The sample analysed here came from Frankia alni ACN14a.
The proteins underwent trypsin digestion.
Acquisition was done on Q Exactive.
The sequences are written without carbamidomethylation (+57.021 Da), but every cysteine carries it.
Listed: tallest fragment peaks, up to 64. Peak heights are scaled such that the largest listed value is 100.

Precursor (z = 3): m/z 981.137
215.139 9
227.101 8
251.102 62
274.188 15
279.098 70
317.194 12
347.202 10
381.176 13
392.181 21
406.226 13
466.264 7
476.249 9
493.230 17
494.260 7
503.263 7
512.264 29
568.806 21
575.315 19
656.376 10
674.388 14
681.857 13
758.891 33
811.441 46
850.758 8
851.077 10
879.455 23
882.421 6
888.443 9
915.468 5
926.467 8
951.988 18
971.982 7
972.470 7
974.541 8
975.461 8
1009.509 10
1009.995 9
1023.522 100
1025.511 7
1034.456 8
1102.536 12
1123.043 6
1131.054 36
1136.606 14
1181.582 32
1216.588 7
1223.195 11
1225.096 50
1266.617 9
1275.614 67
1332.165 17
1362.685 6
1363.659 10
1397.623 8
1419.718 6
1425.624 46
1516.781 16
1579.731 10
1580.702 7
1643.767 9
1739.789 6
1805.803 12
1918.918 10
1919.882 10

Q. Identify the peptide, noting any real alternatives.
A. DYLTSTGWDRTEPGPELPDHVVEATR [very strong]

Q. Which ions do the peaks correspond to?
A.
347.202 → y3
476.249 → y4
575.315 → y5
674.388 → y6
811.441 → y7
406.226 → y7(2+)
926.467 → y8
1023.522 → y9
512.264 → y9(2+)
1136.606 → y10
568.806 → y10(2+)
1362.685 → y12
681.857 → y12(2+)
1419.718 → y13
1516.781 → y14
758.891 → y14(2+)
951.988 → y17(2+)
1009.509 → y18(2+)
1102.536 → y19(2+)
1131.054 → y20(2+)
1181.582 → y21(2+)
1225.096 → y22(2+)
1275.614 → y23(2+)
1332.165 → y24(2+)
888.443 → y24(3+)
279.098 → b2
392.181 → b3
493.230 → b4
1425.624 → b12
1579.731 → b14
1805.803 → b16
656.376 → y6-H2O
503.263 → y9-H2O(2+)
1216.588 → y22-NH3(2+)
1266.617 → y23-H2O(2+)
251.102 → a2
975.461 → p-NH3(3+)
215.139 → internal-LT
227.101 → internal-EP
381.176 → internal-EPGP
494.260 → internal-PGPEL